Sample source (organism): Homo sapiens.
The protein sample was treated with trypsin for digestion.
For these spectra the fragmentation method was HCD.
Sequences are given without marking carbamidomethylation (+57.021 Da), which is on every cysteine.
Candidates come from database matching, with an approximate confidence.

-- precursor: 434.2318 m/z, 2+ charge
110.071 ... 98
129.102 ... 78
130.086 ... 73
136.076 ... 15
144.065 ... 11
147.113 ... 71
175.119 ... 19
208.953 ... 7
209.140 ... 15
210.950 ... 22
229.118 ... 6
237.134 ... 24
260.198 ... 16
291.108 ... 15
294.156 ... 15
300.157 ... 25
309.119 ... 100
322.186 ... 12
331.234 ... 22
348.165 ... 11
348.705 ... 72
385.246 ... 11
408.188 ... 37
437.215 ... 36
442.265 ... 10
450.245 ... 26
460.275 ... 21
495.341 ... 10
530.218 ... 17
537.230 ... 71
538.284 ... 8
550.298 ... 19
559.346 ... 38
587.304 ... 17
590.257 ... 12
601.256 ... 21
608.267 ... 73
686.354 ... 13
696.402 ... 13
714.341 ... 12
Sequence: [Acetyl]-EHVEAIK, probability 99%
Modified residues: acetylation on the N-terminus
Molecular formula: C38H62N10O13
Calculated mass: 866.4498 Da
Error: -0.8 ppm
Explained intensity: 79%
Cleavages seen: 6 of 6
Protein's organism: Homo sapiens
Precursor neutral mass: 866.449 Da
Order not shown by the fragments: none
Marked peaks:
110.071 ... 98 immonium H
129.102 ... 78 y1-H2O
130.086 ... 73 y1-NH3
136.076 ... 15 unknown
144.065 ... 11 a1
147.113 ... 71 y1
175.119 ... 19 unknown
208.953 ... 7 unknown
209.140 ... 15 internal HV-CO
210.950 ... 22 unknown
229.118 ... 6 internal VE
237.134 ... 24 internal HV
260.198 ... 16 y2
291.108 ... 15 b2-H2O
294.156 ... 15 unknown
300.157 ... 25 internal VEA
309.119 ... 100 b2
322.186 ... 12 unknown
331.234 ... 22 y3
348.165 ... 11 unknown
348.705 ... 72 y6^2
385.246 ... 11 unknown
408.188 ... 37 b3
437.215 ... 36 internal HVEA
442.265 ... 10 y4-H2O
450.245 ... 26 unknown
460.275 ... 21 y4
495.341 ... 10 unknown
530.218 ... 17 unknown
537.230 ... 71 b4
538.284 ... 8 unknown
550.298 ... 19 unknown
559.346 ... 38 y5
587.304 ... 17 unknown
590.257 ... 12 b5-H2O
601.256 ... 21 unknown
608.267 ... 73 b5
686.354 ... 13 unknown
696.402 ... 13 y6
714.341 ... 12 unknown